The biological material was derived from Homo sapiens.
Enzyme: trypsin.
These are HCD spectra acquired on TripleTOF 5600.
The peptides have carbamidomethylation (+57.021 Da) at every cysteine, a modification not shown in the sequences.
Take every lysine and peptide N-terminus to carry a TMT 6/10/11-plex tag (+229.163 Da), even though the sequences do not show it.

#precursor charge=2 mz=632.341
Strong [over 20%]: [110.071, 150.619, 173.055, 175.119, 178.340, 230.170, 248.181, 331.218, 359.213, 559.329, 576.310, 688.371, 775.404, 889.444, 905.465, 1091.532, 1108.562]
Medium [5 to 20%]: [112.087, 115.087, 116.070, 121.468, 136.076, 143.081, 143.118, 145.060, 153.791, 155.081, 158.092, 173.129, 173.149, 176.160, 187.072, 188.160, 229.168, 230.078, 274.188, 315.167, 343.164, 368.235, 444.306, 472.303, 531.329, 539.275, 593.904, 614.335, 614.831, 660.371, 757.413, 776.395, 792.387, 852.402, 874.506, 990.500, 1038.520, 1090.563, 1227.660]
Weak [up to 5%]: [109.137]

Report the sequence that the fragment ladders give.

The precursor has m/z 632.341 and charge 2+, which gives a neutral mass of 1262.667 Da.

Start at 19.018 (water plus a proton) and follow the y series from the C-terminus:
y1 175.119: +156.101 = R
y2 274.188: +99.069 = V
y 576.310: +302.122 = residues not identified by this step
y 792.387: +216.077 = a gap consistent with D + T, or E + S
y 905.465: +113.078 = L/I
Between the last y ion and the whole peptide (MH+): 358.21 = E with the terminal +229.16

b series from the N-terminal end, starting value H+ (1.007):
b1 359.213: +358.206 = E with the terminal +229.16
b2 472.303: +113.090 = L/I
b3 559.329: +87.026 = S
b4 688.371: +129.042 = E
b5 775.404: +87.033 = S
b6 889.444: +114.040 = N
b7 990.500: +101.056 = T
Last b -> MH+ - H2O (whole peptide): 255.16 = a gap consistent with R + V

The peptide comes out as ELSESNTVR, calculated mass 1262.667 Da. Caveat: nothing in these steps tells L from I.

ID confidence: near certain
Matched peaks:
mz,ion
175.119,y1
274.188,y2
576.310,y5
792.387,y7
905.465,y8
359.213,b1
472.303,b2
559.329,b3
688.371,b4
775.404,b5
889.444,b6
990.500,b7
158.092,y1-NH3
331.218,a1
444.306,a2
531.329,a3
315.167,internal NTV
112.087,imm R-NH3
230.170,tag ion